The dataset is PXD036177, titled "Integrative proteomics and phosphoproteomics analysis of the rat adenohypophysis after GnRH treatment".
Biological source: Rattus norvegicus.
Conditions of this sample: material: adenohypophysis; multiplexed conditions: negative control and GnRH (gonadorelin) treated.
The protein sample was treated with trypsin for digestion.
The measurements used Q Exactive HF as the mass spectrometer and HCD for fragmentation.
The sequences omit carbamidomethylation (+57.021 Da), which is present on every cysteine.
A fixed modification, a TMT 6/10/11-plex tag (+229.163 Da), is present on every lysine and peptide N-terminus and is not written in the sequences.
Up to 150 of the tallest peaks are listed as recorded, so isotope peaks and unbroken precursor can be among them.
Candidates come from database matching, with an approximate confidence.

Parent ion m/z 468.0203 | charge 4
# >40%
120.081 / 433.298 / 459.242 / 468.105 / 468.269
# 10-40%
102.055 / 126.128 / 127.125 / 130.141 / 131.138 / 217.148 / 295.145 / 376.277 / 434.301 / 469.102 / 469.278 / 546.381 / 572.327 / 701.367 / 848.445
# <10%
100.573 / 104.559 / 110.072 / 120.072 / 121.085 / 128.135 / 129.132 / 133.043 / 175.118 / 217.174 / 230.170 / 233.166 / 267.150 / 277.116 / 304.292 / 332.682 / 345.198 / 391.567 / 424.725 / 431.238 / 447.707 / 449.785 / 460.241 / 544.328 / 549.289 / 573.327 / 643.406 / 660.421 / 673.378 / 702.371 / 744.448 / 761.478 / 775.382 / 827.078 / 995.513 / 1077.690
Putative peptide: DNLEFFLTNLGK (high)
Formula: C81[13C]8H139N17[15N]2O24; Monoisotopic mass: 1868.0449 Da; Precursor error: +3.8 ppm; Matched intensity: 65%; Bonds covered: 11 of 11; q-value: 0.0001; Protein: Fatty acid synthase (Fasn, P12785); Position in protein: 791-802; Protein's organism: Rattus norvegicus
Explained peaks: {"433.30": "y2", "120.08": "imm(F)", "459.24": "b2", "217.15": "y2++", "376.28": "y1", "572.33": "b3", "701.37": "b4", "102.06": "imm(E)", "848.45": "b5", "434.30": "y2 13C", "127.13": "reporter ion", "130.14": "reporter ion", "126.13": "reporter ion", "131.14": "reporter ion", "546.38": "y3", "295.15": "int FF", "128.14": "reporter ion", "267.15": "int FF-CO", "230.17": "cleaved tag", "544.33": "a3", "761.48": "y5", "995.51": "b6", "129.13": "reporter ion", "660.42": "y4", "345.20": "b1", "573.33": "b3 13C", "702.37": "b4 13C", "744.45": "y5-NH3", "121.09": "imm(F) 13C", "431.24": "a2", "673.38": "a4", "643.41": "y4-NH3"}